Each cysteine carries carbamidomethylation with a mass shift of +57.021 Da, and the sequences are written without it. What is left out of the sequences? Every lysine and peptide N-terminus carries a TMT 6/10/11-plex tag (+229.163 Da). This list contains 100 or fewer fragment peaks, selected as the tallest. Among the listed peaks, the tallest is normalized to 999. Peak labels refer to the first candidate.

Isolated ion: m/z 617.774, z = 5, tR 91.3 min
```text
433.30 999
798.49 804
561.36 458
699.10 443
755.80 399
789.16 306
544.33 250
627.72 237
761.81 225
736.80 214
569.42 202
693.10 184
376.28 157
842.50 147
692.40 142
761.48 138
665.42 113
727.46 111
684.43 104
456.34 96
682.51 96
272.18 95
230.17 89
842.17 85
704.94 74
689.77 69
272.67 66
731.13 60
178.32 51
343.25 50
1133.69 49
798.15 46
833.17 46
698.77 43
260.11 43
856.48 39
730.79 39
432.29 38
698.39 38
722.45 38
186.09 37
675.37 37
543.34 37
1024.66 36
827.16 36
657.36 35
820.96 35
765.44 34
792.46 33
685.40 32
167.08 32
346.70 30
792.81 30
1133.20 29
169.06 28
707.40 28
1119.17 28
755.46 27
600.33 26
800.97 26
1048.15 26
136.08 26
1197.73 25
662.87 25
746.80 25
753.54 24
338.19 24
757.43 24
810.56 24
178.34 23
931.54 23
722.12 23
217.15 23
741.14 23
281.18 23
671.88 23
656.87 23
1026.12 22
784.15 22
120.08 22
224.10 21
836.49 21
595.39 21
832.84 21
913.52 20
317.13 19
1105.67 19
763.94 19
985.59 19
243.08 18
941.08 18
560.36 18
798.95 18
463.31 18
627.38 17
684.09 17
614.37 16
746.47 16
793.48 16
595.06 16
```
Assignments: 376.28 y1 +K, 433.30 y2 +G, 217.15 y2++, 561.36 y3 +Q, 281.18 y3++, 692.40 y4 +M, 346.70 y4++, 343.25 b1 +L, 456.34 b2 +L, 569.42 b3 +L, 682.51 b4 +L, 753.54 b5 +A, 810.56 b6 +G, 1024.66 b8 +VD, 704.94 b11++ +RLD, 941.08 b13++ +KD, 627.72 b13+++, 665.42 b14+++ +L, 1048.15 b15++ +T, 699.10 b15+++, 736.80 b16+++ +I, 1133.20 b17++ +G, 755.80 b17+++, 798.49 b18+++ +Q, 842.17 b19+++ +M, 544.33 y3-NH3, 272.67 y3-NH3++, 675.37 y4-NH3, 338.19 y4-NH3++, 614.37 p-NH3^5, 186.09 GQ internal, 260.11 QM internal, 317.13 GQM internal, 230.17 tag ion, 842.50 b19+++ iso1
Sequences that fit: {"LLLLAGVDRLDKDLTIGQMQGK": "99%"}
Modified residues: only the fixed ones; Elemental formula: C129[13C]12H245N32[15N]3O38S; Monoisotopic mass: 3083.8349 Da; Protein match: Protein phosphatase methylesterase 1 (PPME1, Q9Y570); Protein's organism: Homo sapiens; Precursor neutral mass: 3083.834 Da; Order taken from the database: V7-D8, R9-D11, K12-D13

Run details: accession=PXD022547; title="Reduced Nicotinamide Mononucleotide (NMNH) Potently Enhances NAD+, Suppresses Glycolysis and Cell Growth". The biological source of the sample is Homo sapiens. For digestion, trypsin was used. Run on Orbitrap Fusion Lumos, fragmented with HCD.